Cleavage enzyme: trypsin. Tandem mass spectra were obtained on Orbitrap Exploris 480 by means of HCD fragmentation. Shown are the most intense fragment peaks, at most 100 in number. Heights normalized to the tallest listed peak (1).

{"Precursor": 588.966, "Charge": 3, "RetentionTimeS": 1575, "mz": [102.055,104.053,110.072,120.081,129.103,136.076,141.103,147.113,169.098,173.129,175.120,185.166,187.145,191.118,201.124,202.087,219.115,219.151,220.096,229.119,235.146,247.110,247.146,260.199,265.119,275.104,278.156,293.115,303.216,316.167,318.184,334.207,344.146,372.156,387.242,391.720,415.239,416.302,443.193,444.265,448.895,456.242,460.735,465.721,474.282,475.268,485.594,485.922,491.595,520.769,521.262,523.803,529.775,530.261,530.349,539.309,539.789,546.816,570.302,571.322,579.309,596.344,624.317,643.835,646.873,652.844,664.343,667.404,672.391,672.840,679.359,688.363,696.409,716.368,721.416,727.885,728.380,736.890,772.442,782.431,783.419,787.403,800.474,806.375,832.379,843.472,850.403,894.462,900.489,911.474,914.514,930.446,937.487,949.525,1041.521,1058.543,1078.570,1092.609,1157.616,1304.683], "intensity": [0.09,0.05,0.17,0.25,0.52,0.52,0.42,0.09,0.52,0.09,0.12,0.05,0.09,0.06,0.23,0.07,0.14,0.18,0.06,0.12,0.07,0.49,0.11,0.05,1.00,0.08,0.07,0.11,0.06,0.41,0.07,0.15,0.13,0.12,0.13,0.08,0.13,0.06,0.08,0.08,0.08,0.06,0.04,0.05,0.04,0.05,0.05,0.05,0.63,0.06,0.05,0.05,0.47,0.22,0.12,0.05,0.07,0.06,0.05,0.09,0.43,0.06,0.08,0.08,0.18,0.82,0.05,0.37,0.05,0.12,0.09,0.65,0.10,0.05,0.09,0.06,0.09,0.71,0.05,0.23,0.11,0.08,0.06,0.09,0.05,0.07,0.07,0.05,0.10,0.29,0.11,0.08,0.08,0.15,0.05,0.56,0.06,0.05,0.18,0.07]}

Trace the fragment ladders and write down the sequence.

Converting the precursor at m/z 588.966 (3+) to neutral mass gives 1763.876 Da.

We read the y series from the C-terminus, starting from water plus a proton (19.018):
y1 147.113: +128.095 = K
y2 303.216: +156.103 = R
y3 416.302: +113.086 = L/I
y4 530.349: +114.047 = N
y5 667.404: +137.055 = H
y6 782.431: +115.027 = D
y7 911.474: +129.043 = E
y8 1058.543: +147.069 = F
y9 1157.616: +99.073 = V
y10 1304.683: +147.067 = F
MH+ - last y ion: 460.20 = unidentified residues

Partial sequence: <460.20>FVFEDHNLRK. Read L as L or I.

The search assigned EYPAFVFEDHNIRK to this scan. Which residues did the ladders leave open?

The gap of 460.20 is EYPA, calculated 460.196.
Whole peptide: calculated 1763.863 Da, measured 1763.876.

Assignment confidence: very high
What each peak is: 147.113 is y1; 303.216 is y2; 416.302 is y3; 530.349 is y4; 667.404 is y5; 334.207 is y5^2; 782.431 is y6; 391.720 is y6^2; 911.474 is y7; 456.242 is y7^2; 1058.543 is y8; 529.775 is y8^2; 1157.616 is y9; 579.309 is y9^2; 1304.683 is y10; 652.844 is y10^2; 688.363 is y11^2; 736.890 is y12^2; 491.595 is y12^3; 293.115 is b2; 129.103 is y1-H2O; 1041.521 is y8-NH3; 520.769 is y8-H2O^2; 521.262 is y8-NH3^2; 570.302 is y9-H2O^2; 643.835 is y10-H2O^2; 679.359 is y11-H2O^2; 727.885 is y12-H2O^2; 728.380 is y12-NH3^2; 275.104 is b2-H2O; 372.156 is b3-H2O; 443.193 is b4-H2O; 102.055 is a1; 265.119 is a2; 141.103 is PA-CO internal; 169.098 is PA internal; 191.118 is AF-CO internal; 219.115 is AF internal; 219.151 is FV-CO internal; 247.146 is FV internal; 316.167 is PAF internal; 318.184 is AFV internal; 415.239 is PAFV internal; 110.072 is H immonium; 120.081 is F immonium; 136.076 is Y immonium